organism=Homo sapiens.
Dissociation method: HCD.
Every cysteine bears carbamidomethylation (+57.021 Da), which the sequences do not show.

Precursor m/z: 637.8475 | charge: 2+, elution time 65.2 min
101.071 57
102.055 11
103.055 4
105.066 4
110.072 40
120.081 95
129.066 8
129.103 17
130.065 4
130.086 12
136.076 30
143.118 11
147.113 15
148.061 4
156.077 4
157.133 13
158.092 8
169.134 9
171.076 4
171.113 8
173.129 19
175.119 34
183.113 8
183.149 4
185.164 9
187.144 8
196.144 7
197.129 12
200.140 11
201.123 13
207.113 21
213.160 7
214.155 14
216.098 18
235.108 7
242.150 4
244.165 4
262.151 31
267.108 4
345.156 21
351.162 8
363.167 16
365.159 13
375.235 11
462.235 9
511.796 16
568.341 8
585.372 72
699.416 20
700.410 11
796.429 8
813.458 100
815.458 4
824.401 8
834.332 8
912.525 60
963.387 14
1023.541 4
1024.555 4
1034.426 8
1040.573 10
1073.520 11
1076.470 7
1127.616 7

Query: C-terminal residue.
R, arginine.

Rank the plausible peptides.
- FSQVNNPLISR (0.99)

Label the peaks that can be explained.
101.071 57 imm(Q)
102.055 11 ?
103.055 4 ?
105.066 4 ?
110.072 40 ?
120.081 95 imm(F)
129.066 8 ?
129.103 17 ?
130.065 4 ?
130.086 12 ?
136.076 30 ?
143.118 11 ?
147.113 15 ?
148.061 4 ?
156.077 4 ?
157.133 13 ?
158.092 8 y1-NH3
169.134 9 ?
171.076 4 ?
171.113 8 ?
173.129 19 int. IS-CO
175.119 34 y1
183.113 8 int. IS-H2O
183.149 4 ?
185.164 9 ?
187.144 8 ?
196.144 7 ?
197.129 12 ?
200.140 11 ?
201.123 13 int. IS
207.113 21 a2
213.160 7 ?
214.155 14 ?
216.098 18 int. SQ
235.108 7 b2
242.150 4 ?
244.165 4 ?
262.151 31 y2
267.108 4 ?
345.156 21 b3-H2O
351.162 8 ?
363.167 16 b3
365.159 13 ?
375.235 11 y3
462.235 9 b4
511.796 16 y9-H2O^2
568.341 8 y5-NH3
585.372 72 y5
699.416 20 y6
700.410 11 ?
796.429 8 y7-NH3
813.458 100 y7
815.458 4 ?
824.401 8 ?
834.332 8 ?
912.525 60 y8
963.387 14 ?
1023.541 4 ?
1024.555 4 ?
1034.426 8 ?
1040.573 10 ?
1073.520 11 ?
1076.470 7 ?
1127.616 7 y10